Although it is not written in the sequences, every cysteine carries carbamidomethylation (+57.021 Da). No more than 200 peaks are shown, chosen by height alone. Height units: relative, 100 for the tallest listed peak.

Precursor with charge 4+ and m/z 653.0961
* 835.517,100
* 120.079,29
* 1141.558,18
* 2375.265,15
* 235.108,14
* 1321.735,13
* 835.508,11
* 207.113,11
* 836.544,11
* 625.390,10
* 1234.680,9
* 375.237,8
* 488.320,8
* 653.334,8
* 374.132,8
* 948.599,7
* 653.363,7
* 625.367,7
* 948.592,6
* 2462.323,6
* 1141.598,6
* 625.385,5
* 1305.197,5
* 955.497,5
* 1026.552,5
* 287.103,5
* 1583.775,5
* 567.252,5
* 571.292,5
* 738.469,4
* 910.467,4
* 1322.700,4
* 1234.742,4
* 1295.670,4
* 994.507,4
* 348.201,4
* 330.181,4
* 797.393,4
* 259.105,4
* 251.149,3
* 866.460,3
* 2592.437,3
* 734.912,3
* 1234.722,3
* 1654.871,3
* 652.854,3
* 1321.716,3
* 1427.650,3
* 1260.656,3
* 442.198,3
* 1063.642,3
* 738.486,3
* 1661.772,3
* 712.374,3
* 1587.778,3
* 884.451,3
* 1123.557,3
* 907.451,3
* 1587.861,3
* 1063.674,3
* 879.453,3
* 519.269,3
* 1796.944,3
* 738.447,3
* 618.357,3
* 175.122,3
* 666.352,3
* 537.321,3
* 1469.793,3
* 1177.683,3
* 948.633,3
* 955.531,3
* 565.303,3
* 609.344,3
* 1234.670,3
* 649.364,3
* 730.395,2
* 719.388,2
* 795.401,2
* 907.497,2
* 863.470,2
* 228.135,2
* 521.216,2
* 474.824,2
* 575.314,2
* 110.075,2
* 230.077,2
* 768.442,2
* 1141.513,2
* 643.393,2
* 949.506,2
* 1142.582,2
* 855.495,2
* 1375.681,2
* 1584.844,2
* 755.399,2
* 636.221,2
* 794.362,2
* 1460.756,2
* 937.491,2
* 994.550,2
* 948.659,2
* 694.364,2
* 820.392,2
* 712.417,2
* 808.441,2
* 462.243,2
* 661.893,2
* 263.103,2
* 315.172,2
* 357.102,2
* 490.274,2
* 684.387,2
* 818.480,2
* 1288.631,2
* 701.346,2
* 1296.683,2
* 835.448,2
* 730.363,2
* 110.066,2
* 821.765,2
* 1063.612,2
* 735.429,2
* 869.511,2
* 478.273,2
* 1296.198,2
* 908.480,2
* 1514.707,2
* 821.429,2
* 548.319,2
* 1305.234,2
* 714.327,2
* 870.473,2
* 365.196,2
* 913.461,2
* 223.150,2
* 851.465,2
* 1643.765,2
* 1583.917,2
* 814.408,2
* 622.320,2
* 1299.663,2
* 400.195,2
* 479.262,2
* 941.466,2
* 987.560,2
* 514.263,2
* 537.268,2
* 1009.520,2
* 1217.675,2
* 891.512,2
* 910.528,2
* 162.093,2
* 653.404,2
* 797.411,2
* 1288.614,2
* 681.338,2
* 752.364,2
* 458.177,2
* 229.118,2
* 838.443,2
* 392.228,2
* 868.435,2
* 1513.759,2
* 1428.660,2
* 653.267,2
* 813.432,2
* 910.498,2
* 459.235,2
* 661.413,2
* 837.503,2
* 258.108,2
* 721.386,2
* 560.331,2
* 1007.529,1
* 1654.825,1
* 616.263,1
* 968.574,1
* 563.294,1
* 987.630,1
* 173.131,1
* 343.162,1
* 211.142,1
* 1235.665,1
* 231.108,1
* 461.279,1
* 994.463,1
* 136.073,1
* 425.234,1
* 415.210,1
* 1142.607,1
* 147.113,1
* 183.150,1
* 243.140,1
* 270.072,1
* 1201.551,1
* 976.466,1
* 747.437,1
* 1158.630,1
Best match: FSINLHTAAADFSGNDIPLHISIR
Confidence in the match: secure, 99%
Runners-up: -
Chemical formula: C117H181N33O35
Theoretical neutral mass: 2608.3398 Da
Error: +5.9 ppm
Share of listed intensity explained: 52%
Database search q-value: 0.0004
Stretches of unproven order: S22-I23
Annotated peaks:
y1: 175.12
y3: 375.24
y4: 488.32
y5: 625.39
y6: 738.47
y7: 835.52
y8: 948.60
y9: 1063.64
y10: 1177.68
y11: 1234.68
y12: 1321.72
y13^2: 734.91
y13^3: 490.27
y15: 1654.87
y16^2: 863.47
y17: 1796.94
y18^2: 949.51
y22: 2375.27
y23: 2462.32
y23^3: 821.43
b2: 235.11
b3: 348.20
b4: 462.24
b5: 575.31
b6: 712.37
b7: 813.43
b8: 884.45
b9: 955.50
b10: 1026.55
b11: 1141.56
b11^2: 571.29
b12: 1288.63
b13: 1375.68
b16: 1661.77
y7-NH3: 818.48
y11-NH3: 1217.68
y11-NH3^2: 609.34
b3-H2O: 330.18
b6-H2O: 694.36
b7-H2O: 795.40
b8-H2O: 866.46
b9-H2O: 937.49
b10-NH3: 1009.52
b11-H2O: 1123.56
b16-H2O: 1643.77
a2: 207.11
a6: 684.39
a12: 1260.66
precursor^2: 1305.20
int. IN: 228.14
int. DI: 229.12
int. ND: 230.08
int. SGN: 259.11
int. DF: 263.10
int. GND: 287.10
int. NDI: 343.16
int. NLH: 365.20
int. SGND: 374.13
int. PLHISI: 661.41
imm(H): 110.08
imm(F): 120.08
y23^3 iso1: 821.77

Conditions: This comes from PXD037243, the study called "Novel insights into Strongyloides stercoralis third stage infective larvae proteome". The sample was sourced from Strongyloides stercoralis. Experimental condition: material: infective third-stage larvae (iL3); time: 3 days agar plate culture; extract: RapiGest SF in TEAB lysate, tryptic digest. The digestion used trypsin. What were the spectra measured on? TripleTOF 5600.